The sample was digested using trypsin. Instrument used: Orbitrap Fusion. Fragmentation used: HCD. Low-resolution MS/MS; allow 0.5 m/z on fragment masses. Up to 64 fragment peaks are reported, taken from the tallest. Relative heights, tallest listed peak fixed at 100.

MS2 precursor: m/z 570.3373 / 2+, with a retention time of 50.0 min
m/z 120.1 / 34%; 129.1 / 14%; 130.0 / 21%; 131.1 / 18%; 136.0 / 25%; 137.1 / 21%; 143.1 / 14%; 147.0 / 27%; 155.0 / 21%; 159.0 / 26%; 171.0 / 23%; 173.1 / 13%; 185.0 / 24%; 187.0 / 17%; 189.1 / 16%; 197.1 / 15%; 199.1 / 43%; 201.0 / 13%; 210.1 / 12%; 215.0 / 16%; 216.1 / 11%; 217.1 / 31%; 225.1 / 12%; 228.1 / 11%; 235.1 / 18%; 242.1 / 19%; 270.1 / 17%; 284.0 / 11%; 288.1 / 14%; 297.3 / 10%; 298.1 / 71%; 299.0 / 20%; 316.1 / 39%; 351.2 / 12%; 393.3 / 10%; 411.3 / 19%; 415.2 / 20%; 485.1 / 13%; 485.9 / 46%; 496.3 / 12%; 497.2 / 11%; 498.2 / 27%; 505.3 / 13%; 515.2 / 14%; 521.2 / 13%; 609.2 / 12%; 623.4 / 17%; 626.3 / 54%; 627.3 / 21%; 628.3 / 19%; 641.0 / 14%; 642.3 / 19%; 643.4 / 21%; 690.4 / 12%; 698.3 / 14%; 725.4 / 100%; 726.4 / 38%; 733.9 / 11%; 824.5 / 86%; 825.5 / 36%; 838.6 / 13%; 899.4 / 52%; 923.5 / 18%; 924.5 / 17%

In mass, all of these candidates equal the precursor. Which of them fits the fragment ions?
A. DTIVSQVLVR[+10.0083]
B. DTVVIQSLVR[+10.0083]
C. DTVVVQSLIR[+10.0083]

C.

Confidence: 99%
Explained peaks: y1+ 185.0, y3+ 411.3, y4+ 498.2, y5+ 626.3, y6+ 725.4, y7+ 824.5, y8+ 923.5, b2+ 217.1, b3+ 316.1, b4+ 415.2, b6+ 642.3, y3-H2O+ 393.3, b2-H2O+ 199.1, b5-H2O+ 496.3, a2+ 189.1, a3+ 288.1, y2+ or b3-H2O+ 298.1, y5+ isotope 627.3, y6+ isotope 726.4, y7+ isotope 825.5